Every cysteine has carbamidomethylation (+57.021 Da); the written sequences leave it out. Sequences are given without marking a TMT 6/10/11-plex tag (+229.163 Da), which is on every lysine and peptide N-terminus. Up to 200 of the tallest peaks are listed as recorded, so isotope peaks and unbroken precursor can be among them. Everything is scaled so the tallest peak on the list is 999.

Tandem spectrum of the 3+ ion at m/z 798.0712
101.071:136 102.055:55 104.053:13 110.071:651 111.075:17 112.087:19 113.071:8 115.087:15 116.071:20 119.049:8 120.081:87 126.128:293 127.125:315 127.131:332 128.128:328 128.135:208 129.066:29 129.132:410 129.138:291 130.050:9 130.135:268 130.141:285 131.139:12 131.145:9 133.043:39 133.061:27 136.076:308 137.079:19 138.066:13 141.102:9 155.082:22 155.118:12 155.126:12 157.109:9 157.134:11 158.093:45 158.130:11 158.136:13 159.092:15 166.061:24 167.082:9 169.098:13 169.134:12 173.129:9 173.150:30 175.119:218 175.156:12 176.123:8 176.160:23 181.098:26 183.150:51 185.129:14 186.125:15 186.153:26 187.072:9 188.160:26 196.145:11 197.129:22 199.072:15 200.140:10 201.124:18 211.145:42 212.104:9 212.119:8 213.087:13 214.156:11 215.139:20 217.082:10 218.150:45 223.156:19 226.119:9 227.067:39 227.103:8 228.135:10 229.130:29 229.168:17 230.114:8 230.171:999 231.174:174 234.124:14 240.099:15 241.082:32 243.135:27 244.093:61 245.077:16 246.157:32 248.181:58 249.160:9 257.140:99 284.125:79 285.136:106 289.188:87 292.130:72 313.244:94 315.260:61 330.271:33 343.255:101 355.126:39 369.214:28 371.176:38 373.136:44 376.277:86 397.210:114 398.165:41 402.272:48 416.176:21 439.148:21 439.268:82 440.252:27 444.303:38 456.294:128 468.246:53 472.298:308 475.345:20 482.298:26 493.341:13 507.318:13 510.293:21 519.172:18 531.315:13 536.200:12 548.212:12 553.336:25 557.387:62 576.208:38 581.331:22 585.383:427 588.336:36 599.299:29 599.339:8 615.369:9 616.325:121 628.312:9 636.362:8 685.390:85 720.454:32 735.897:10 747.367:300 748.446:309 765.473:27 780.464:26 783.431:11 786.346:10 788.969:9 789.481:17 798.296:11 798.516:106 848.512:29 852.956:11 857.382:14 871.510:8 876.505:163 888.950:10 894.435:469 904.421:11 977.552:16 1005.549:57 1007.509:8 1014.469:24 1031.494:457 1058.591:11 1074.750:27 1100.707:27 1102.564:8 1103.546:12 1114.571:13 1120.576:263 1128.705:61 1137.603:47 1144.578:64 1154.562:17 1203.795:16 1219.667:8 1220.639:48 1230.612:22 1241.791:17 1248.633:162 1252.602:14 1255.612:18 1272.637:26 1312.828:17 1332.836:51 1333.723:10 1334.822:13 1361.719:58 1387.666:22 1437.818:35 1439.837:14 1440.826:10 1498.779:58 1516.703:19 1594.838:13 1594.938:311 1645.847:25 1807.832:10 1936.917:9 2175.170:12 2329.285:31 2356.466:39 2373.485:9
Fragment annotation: y_1 +R = 175.119, y_2 +A = 246.157, y_4 +PL = 456.294, y_5 +C = 616.325, y_6 +M = 747.367, y_7 +F = 894.435, y_8 +H = 1031.494, y_9 +I = 1144.578, y_10 +Q = 1272.637, y_11 +D = 1387.666, y_12 +E = 1516.703, y_14 +YQ = 1807.832, y_14++ = 904.421, b_1 +L = 343.255, b_2 +E = 472.298, b_3 +I = 585.383, b_4 +Y = 748.446, b_5 +Q = 876.505, b_6 +E = 1005.549, b_7 +D = 1120.576, b_8 +Q = 1248.633, b_9 +I = 1361.719, b_10 +H = 1498.779, b_11 +F = 1645.847, b_12++ +M = 888.950, b_13 +C = 1936.917, y_1-H2O = 157.109, y_1-NH3 = 158.093, y_2-NH3 = 229.130, y_4-NH3 = 439.268, y_5-NH3 = 599.299, y_8-NH3 = 1014.469, y_10-NH3 = 1255.612, y_10-NH3++ = 628.312, b_7-H2O = 1102.564, b_7-NH3 = 1103.546, a_1 = 315.260, a_2 = 444.303, a_3 = 557.387, a_4 = 720.454, a_5 = 848.512, a_6 = 977.552, a_8 = 1220.639, a_9 = 1333.723, LA-CO internal = 157.134, PL-CO internal = 183.150, LA internal = 185.129, PL internal = 211.145, EI-CO internal = 215.139, ED-CO internal = 217.082, ED-H2O internal = 227.067, EI internal = 243.135, DQ internal = 244.093, ED internal = 245.077, HF-CO internal = 257.140, HF internal = 285.136, YQ internal = 292.130, QED-H2O internal = 355.126, CPL internal = 371.176, QED internal = 373.136, HFM internal = 416.176, FMC internal = 439.148, YQED internal = 536.200, HFMC internal = 576.208, imm. Q = 101.071, imm. E = 102.055, imm. M = 104.053, imm. H = 110.071, imm. R-NH3 = 112.087, imm. F = 120.081, imm. C(cam) = 133.043, imm. Y = 136.076, tag ion = 230.171, tag reporter = 126.128, tag reporter = 127.125, tag reporter = 127.131, tag reporter = 128.128, tag reporter = 128.135, tag reporter = 129.132, tag reporter = 129.138, tag reporter = 130.135, tag reporter = 130.141, tag reporter = 131.139, tag reporter = 131.145, imm. H iso1 = 111.075, imm. Y iso1 = 137.079, y_1 iso1 = 176.123, tag ion iso1 = 231.174
Potential peptides:
- LEIYQEDQIHFMCPLAR [very high, 99%]
Elemental formula: C104[13C]4H167N26[15N]O30S2
Theoretical neutral mass: 2391.1918 Da
Error: -0.0 ppm
Share of listed intensity explained: 78%
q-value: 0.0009
Protein: Testis-expressed protein 264 (TEX264, Q9Y6I9)
Position in protein: 170-186
Taxon: Homo sapiens
Stretches of unproven order: P14-L15

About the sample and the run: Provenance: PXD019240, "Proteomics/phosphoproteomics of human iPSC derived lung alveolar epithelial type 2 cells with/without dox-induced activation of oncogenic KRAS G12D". Organism: Homo sapiens. The peptides result from digestion with trypsin. The instrument was Q Exactive HF-X. Fragments with a clear isotope pattern were recalculated as singly charged ions.